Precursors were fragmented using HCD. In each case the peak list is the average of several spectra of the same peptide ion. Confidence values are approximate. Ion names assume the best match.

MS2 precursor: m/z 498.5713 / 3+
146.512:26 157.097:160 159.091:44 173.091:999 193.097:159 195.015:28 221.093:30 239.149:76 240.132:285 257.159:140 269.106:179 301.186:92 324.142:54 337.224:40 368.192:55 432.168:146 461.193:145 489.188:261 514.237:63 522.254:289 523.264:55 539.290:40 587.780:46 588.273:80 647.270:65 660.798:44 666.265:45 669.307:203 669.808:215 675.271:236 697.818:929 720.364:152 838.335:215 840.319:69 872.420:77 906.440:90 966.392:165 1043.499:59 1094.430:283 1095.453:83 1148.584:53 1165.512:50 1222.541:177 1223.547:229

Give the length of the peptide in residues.
12 residues in total.

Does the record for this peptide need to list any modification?
No reportable modification.

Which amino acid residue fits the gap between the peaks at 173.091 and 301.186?
Here the gap is 128.095, a match for lysine (K) with its residue mass of 128.095.

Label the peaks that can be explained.
y2 (173.091), y3 (301.186), y6 (720.364), y7 (906.440), y8 (1043.499), y8 2+ (522.254), y9 2+ (587.780), y10 2+ (669.307), y11 2+ (697.818), b2 (157.097), y10-NH3 2+ (660.798), int(GY-CO) (193.097), int(GY) (221.093), int(QK) (257.159), int(MH) (269.106), int(HW) (324.142), int(YMH) (432.168), int(GYMH) (489.188), imm(W) (159.091), y10 2+ iso1 (669.808)

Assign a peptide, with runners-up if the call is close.
1. VGYMHWYQQKPG, 99%